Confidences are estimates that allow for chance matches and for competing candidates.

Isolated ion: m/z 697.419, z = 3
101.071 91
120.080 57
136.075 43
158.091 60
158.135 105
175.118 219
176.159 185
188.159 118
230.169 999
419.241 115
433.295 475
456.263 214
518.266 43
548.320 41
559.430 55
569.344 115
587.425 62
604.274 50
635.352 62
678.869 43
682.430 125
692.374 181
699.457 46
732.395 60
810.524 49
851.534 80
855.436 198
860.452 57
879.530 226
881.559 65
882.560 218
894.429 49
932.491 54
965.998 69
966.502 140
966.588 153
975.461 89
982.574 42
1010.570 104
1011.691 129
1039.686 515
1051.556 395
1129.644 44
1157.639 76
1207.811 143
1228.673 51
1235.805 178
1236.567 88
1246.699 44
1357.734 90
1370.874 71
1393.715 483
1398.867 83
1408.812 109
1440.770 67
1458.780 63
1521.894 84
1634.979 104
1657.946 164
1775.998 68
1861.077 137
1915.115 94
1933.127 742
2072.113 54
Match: (tmt)-PEILK(tmt)PVYGSDGK(tmt) (secure)
Modified residues: a TMT 6/10/11-plex tag on the N-terminus, a TMT 6/10/11-plex tag on K5 and a TMT 6/10/11-plex tag on K13 | Molecular formula: C88[13C]12H163N18[15N]3O26 | Theoretical neutral mass: 2089.2392 Da | Specificity: one end was not made by the enzyme
Peak annotations:
ion	m/z
imm Y	136.08
tag ion	230.17
y2	433.30
b2	456.26
y3	548.32
b3	569.34
y4	635.35
b4	682.43
y5	692.37
y6	855.44
a5	1011.69
b5	1039.69
y8	1051.56
a7	1207.81
b7	1235.81
a8	1370.87
b8	1398.87
y9	1408.81
y10	1521.89
y11	1634.98
b11	1657.95

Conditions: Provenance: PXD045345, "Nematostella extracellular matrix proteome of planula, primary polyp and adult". The sample was taken from Nematostella vectensis. The study defines the extracellular matrix proteome (matrisome) of the sea anemone Nematostella vectensis and how it changes across life stages. Decellularized mesoglea from planula larvae (3 dpf), primary polyps (10 dpf) and adults was analysed in biological triplicates by TMT9plex quantitative proteomics with high pH fractionation. The peptides come from proteins digested with trypsin. The experiment used Q Exactive as its mass spectrometer.